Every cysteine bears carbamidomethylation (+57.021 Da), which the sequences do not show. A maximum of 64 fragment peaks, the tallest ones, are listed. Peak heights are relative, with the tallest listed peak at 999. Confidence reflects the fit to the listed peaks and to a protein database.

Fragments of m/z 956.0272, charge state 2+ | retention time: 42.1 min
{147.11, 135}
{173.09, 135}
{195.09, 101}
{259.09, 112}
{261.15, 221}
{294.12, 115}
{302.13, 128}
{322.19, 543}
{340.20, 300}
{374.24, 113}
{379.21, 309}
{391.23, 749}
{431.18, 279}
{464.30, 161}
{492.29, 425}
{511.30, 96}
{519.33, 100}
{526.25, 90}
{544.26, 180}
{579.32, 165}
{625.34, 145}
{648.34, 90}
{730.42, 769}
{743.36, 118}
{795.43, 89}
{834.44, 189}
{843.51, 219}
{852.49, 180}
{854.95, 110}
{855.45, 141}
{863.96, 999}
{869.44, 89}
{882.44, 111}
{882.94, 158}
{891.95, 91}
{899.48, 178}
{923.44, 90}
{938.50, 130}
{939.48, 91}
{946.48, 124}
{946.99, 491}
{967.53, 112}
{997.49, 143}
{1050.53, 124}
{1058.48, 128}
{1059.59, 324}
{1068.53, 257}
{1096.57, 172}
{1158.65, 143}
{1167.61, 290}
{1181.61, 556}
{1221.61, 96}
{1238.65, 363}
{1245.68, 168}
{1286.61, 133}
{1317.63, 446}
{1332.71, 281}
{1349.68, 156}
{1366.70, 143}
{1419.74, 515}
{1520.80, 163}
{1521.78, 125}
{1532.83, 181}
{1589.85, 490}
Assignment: IAHGLSSSVSELPNKPFK
Confidence: high
Mods: none; Formula: C86H139N23O26; Calculated monoisotopic mass: 1910.0262 Da; Error: +7.2 ppm; Share of listed intensity explained: 62%; Backbone bonds with an ion: 14 of 17; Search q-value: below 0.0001; Residues the ladder does not order: S10-E11, P13-N14, P16-F17
Ions assigned:
147.11 y1
391.23 y3
519.33 y4
730.42 y6
843.51 y7
1059.59 y9
1158.65 y10
1245.68 y11
1332.71 y12
1419.74 y13
1532.83 y14
1589.85 y15
795.43 y15++
863.96 y16++
899.48 y17++
322.19 b3
379.21 b4
492.29 b5
579.32 b6
1068.53 b11
1181.61 b12
1520.80 b15
854.95 y16-H2O++
855.45 y16-NH3++
648.34 b7-H2O
834.44 b9-H2O
1050.53 b11-H2O
464.30 a5
195.09 HG internal
340.20 PNK internal
Another precursor seems to contribute: TAEELQAAEDKVNHLNK, 2+, precursor 955.48. Ions: b2 173.09, y2 261.15, b3 302.13, y3 374.24, b4 431.18, y4 511.30, b5 544.26, y5 625.34, b7 743.36, y8 967.53, y9 1096.57, y10 1167.61, y11 1238.65, y12 1366.70

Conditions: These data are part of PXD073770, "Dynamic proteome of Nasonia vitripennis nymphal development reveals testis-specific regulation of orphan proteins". The sample is from Nasonia vitripennis. Digest: trypsin. Tandem mass spectra were obtained on Q Exactive HF.